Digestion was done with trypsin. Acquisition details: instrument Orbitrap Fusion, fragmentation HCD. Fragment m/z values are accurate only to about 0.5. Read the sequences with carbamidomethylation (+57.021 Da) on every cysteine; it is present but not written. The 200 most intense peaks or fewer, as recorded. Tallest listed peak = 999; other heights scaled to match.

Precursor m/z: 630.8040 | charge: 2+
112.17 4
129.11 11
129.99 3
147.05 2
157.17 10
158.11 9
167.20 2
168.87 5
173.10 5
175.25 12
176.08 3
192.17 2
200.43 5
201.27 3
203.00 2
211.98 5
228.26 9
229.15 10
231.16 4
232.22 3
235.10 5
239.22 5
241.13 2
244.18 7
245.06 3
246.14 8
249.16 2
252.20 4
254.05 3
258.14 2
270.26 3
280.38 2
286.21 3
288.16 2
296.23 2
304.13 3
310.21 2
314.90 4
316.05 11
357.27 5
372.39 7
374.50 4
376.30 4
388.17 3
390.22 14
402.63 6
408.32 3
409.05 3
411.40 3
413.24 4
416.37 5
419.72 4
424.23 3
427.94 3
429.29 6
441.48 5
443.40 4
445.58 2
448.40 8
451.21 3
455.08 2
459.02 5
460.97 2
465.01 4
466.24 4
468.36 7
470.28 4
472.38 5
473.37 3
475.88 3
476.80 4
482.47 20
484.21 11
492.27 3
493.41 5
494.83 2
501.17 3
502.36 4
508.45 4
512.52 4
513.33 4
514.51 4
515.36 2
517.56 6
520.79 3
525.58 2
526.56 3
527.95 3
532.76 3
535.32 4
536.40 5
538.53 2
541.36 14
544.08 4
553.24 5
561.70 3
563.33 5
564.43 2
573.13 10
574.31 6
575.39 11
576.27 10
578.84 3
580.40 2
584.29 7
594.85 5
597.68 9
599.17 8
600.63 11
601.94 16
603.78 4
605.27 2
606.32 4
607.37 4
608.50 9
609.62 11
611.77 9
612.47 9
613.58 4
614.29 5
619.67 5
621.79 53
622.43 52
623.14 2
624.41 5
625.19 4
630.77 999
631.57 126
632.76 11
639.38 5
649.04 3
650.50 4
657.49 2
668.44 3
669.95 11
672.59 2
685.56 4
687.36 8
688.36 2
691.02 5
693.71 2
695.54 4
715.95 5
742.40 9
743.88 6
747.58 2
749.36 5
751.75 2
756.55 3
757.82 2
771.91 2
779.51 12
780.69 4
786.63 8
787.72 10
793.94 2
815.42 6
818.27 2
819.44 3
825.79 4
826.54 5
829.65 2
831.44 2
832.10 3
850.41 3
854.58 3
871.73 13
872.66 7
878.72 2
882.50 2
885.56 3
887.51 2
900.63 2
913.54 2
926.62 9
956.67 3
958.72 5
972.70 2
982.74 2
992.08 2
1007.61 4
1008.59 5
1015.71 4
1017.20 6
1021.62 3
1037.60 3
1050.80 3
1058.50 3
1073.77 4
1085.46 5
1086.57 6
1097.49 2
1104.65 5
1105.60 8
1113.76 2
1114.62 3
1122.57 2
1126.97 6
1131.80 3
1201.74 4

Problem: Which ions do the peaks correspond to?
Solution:
175.25 y1 +R
650.50 y6
779.51 y7 +E
1007.61 y9 +LD
1104.65 y10 +P
482.47 b4
742.40 b6 +EM
1086.57 b10
228.26 y2-H2O
372.39 y4-H2O
502.36 y5-NH3
621.79 parent-H2O 2+
780.69 y7 isotope

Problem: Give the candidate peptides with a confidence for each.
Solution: RPLDEMESGAR
Reliability: secure, 99%